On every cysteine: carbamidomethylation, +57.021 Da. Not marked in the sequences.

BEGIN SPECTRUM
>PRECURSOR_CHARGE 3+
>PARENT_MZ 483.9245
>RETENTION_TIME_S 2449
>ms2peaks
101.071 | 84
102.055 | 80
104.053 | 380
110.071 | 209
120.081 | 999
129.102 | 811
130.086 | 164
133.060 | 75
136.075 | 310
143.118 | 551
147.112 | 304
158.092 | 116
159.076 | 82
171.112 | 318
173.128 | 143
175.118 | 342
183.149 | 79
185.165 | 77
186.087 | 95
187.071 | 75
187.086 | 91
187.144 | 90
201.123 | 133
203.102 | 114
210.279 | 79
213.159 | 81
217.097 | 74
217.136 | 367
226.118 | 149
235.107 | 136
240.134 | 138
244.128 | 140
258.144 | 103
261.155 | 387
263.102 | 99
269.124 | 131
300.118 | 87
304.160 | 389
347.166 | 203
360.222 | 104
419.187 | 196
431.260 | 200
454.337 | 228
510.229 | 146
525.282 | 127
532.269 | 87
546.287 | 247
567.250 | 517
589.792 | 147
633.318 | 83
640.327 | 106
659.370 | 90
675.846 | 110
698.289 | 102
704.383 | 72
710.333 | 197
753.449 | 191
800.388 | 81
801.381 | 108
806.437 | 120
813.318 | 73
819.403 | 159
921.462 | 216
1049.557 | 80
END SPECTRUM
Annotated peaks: 147.112: y1 +K, 261.155: y2 +N, 360.222: y3 +V, 431.260: y4 +A, 546.287: y5 +D, 659.370: y6 +L, 806.437: y7 +F, 921.462: y8 +D, 1049.557: y9 +K, 525.282: y9^2+, 640.327: y11^2+ +TE, 675.846: y12^2+ +A, 171.112: b2 +VA, 129.102: y1-H2O, 130.086: y1-NH3, 244.128: y2-NH3, 143.118: a2, 102.055: immonium E, 120.081: immonium F
Peptide matches:
  VATEKDFLDAVNK, probability 99%
Mods: none; Formula: C64H104N16O22; Calculated monoisotopic mass: 1448.7511 Da; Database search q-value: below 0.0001; From protein: 26S proteasome regulatory subunit 7 (LOC116293885, A0A6P8HXC7); Location: 404-416; Neutral mass: 1448.752 Da
Likely interfering peptide: KLVIPSDMGYGDR, charge 3, m/z 484.25; its peaks: 175.118: y1, 347.166: y3, 454.337: b4, 510.229: y4, 567.250: y5, 698.289: y6, 753.449: b7, 813.318: y7

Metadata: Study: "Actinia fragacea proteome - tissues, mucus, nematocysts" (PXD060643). Taxon: Actinia fragacea. Digestion was done with trypsin. The mass spectrometer was Q Exactive HF.